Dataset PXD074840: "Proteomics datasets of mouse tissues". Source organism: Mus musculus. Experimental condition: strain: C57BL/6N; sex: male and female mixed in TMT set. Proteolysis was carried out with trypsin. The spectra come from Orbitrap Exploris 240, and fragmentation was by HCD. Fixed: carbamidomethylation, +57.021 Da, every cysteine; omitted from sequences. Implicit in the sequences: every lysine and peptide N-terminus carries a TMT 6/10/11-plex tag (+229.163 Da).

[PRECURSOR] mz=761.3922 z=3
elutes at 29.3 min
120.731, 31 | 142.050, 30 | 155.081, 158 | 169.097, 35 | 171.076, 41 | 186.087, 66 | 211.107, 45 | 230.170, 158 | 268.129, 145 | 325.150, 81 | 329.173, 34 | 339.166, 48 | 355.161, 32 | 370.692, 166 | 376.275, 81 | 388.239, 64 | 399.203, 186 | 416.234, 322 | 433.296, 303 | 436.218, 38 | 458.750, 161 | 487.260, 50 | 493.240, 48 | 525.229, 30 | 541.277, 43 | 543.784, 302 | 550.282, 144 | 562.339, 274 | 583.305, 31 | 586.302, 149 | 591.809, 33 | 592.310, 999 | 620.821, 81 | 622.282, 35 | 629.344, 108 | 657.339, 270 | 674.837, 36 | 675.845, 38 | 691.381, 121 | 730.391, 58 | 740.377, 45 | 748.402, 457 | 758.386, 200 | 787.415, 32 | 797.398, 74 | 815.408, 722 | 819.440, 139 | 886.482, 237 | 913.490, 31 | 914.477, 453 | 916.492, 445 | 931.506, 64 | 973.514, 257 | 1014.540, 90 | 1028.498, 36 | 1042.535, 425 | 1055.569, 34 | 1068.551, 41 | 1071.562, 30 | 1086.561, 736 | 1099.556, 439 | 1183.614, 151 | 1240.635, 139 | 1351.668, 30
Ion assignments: y1 +K at 376.275 | y2 +G at 433.296 | y3 +E at 562.339 | y4 +E at 691.381 | y5 +G at 748.402 | y6 +A at 819.440 | y7 +P at 916.492 | y7++ at 458.750 | y8 +G at 973.514 | y8++ at 487.260 | y9 +P[Oxidation] at 1086.561 | y9++ at 543.784 | y10 +P at 1183.614 | y10++ at 592.310 | y11 +G at 1240.635 | y11++ at 620.821 | b2 +GE at 416.234 | b4 +P[Oxidation]G at 586.302 | b5 +A at 657.339 | b6 +T at 758.386 | b7 +G at 815.408 | b8 +V at 914.477 | b9 +Q at 1042.535 | b10 +G at 1099.556 | y5-H2O at 730.391 | y9-H2O at 1068.551 | y10-H2O++ at 583.305 | y12-NH3 at 1351.668 | y12-H2O++ at 675.845 | b6-H2O at 740.377 | b7-H2O at 797.398 | a2 at 388.239 | a5 at 629.344 | a7 at 787.415 | a8 at 886.482 | a9 at 1014.540 | a10 at 1071.562 | internal GP at 155.081 | internal PA at 169.097 | internal P[Oxidation]G at 171.076 | internal QG at 186.087 | internal PP[Oxidation] at 211.107 | internal GPP[Oxidation] at 268.129 | internal GPP[Oxidation]G at 325.150 | internal P[Oxidation]GPA at 339.166 | internal PAGE at 355.161 | internal PP[Oxidation]GPA at 436.218 | internal PP[Oxidation]GPAG at 493.240 | internal P[Oxidation]GPAGE at 525.229 | intact tag at 230.170
Top hit: GEP[Oxidation]GATGVQGPP[Oxidation]GPAGEEGK (fair)
Neutral mass: 2281.155 Da